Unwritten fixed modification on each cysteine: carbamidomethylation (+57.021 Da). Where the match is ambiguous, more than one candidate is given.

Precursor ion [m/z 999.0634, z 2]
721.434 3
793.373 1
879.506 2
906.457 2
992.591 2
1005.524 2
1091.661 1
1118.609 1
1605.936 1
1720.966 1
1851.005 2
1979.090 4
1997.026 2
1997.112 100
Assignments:
mz,ion
721.434,y6
879.506,y8
992.591,y9
1091.661,y10
1605.936,y15
1720.966,y16
793.373,b7
906.457,b8
1005.524,b9
1118.609,b10
1851.005,b17
1997.112,precursor
Best candidate: IYDESGKLVLSAPLNIHK
Reliability: 90%
Mass error: +6.5 ppm
Bonds covered: 8 of 17
Protein's organism: Chryseobacterium nematophagum
Neutral mass: 1996.112 Da
Stretches of unproven order: I1-Y2, E4-K7, S11-A12, P13-H17

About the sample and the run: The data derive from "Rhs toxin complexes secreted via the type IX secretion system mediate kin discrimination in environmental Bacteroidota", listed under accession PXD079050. In terms of species, the sample is from Chryseobacterium nematophagum. Recorded for this sample: material: culture supernatant (secreted proteins); genotype: wild type; time: overnight culture; extract: TCA precipitation. The peptides result from digestion with trypsin. MS instrument: timsTOF HT.